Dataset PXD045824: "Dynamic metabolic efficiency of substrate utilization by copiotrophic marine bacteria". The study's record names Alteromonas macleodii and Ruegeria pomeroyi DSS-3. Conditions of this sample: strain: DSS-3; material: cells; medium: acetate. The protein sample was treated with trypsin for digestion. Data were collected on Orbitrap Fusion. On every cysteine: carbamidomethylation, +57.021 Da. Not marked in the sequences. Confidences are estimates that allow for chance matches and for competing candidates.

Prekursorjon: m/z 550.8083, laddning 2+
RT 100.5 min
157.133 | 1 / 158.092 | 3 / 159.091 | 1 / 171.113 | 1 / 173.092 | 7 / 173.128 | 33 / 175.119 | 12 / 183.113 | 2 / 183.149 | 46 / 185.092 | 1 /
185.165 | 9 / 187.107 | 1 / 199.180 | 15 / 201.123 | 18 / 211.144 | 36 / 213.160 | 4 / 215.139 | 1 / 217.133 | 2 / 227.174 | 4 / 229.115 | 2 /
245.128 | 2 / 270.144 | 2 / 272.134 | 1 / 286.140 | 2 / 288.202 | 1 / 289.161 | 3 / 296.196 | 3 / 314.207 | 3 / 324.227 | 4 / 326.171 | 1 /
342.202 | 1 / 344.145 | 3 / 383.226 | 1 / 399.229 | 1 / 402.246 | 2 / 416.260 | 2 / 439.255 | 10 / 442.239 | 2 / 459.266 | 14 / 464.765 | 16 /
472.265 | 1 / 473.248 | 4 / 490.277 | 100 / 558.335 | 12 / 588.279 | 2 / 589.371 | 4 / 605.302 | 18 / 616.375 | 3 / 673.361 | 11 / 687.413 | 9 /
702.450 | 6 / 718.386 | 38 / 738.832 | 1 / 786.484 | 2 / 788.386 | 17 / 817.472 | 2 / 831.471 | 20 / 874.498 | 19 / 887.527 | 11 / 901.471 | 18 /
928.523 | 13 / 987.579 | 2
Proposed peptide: TAPLIDPFAR
Match probability: 0.99
Modifications: none | Monoisotopic mass: 1099.6026 Da | Error: -0.5 ppm | Intensity explained: 61% | Cleavages seen: 6 of 9 | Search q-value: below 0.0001 | Source protein: GTP 3',8-cyclase (moaA, A0A850LKD1) | Location: 2-11 | Precursor neutral mass: 1099.602 Da | Residues whose order the peaks leave open: T1-A2, P7-A9
Peak labels:
157.133 | 1 none / 158.092 | 3 y_1-NH3 / 159.091 | 1 none / 171.113 | 1 none / 173.092 | 7 b_2 / 173.128 | 33 none / 175.119 | 12 y_1 / 183.113 | 2 none / 183.149 | 46 internal-PL-CO / 185.092 | 1 none /
185.165 | 9 none / 187.107 | 1 none / 199.180 | 15 internal-LI-CO / 201.123 | 18 none / 211.144 | 36 internal-PL / 213.160 | 4 none / 215.139 | 1 none / 217.133 | 2 internal-PF-CO / 227.174 | 4 internal-LI / 229.115 | 2 none /
245.128 | 2 internal-PF / 270.144 | 2 b_3 / 272.134 | 1 none / 286.140 | 2 none / 288.202 | 1 none / 289.161 | 3 none / 296.196 | 3 none / 314.207 | 3 none / 324.227 | 4 internal-PLI / 326.171 | 1 internal-IDP /
342.202 | 1 internal-LID / 344.145 | 3 none / 383.226 | 1 b_4 / 399.229 | 1 none / 402.246 | 2 none / 416.260 | 2 none / 439.255 | 10 internal-PLID / 442.239 | 2 none / 459.266 | 14 none / 464.765 | 16 y_8^2+ /
472.265 | 1 y_4-H2O / 473.248 | 4 y_4-NH3 / 490.277 | 100 y_4 / 558.335 | 12 none / 588.279 | 2 y_5-NH3 / 589.371 | 4 none / 605.302 | 18 y_5 / 616.375 | 3 none / 673.361 | 11 none / 687.413 | 9 none /
702.450 | 6 none / 718.386 | 38 y_6 / 738.832 | 1 none / 786.484 | 2 none / 788.386 | 17 none / 817.472 | 2 none / 831.471 | 20 y_7 / 874.498 | 19 none / 887.527 | 11 none / 901.471 | 18 none /
928.523 | 13 y_8 / 987.579 | 2 none